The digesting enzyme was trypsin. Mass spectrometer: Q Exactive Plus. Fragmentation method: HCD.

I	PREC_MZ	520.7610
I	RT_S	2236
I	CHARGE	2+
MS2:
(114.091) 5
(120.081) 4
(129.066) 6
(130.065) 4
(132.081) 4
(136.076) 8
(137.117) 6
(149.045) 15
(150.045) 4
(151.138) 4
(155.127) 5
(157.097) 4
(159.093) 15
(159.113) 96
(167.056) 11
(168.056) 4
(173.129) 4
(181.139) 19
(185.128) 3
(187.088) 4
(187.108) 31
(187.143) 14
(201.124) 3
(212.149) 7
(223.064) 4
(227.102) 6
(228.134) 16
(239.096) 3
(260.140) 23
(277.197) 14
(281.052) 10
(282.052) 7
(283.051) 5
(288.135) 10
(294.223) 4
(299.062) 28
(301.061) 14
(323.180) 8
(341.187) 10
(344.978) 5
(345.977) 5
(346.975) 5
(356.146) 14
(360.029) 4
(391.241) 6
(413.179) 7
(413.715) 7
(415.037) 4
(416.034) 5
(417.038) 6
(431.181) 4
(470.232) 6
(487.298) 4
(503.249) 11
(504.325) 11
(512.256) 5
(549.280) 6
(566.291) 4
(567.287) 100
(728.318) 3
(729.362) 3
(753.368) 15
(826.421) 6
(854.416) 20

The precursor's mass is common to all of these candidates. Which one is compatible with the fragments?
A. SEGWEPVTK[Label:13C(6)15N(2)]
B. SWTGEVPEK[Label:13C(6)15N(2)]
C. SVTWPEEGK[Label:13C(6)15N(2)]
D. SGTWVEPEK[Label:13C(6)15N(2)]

C (SVTWPEEGK[Label:13C(6)15N(2)]). b and y ion matches: 1 for A, 1 for B, 7 for C and 1 for D.

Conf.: 99%
Fragment assignments: 137.12 (y1-H2O), 155.13 (y1), 159.09 (imm. W), 159.11 (a2), 173.13 (int VT-CO), 187.11 (b2), 201.12 (int VT), 212.15 (y2), 227.10 (int PE), 260.14 (int TW-CO), 288.14 (int TW), 323.18 (y3-H2O), 356.15 (int PEE), 413.18 (int WPE), 470.23 (y4), 549.28 (y5-H2O), 567.29 (y5), 753.37 (y6), 854.42 (y7)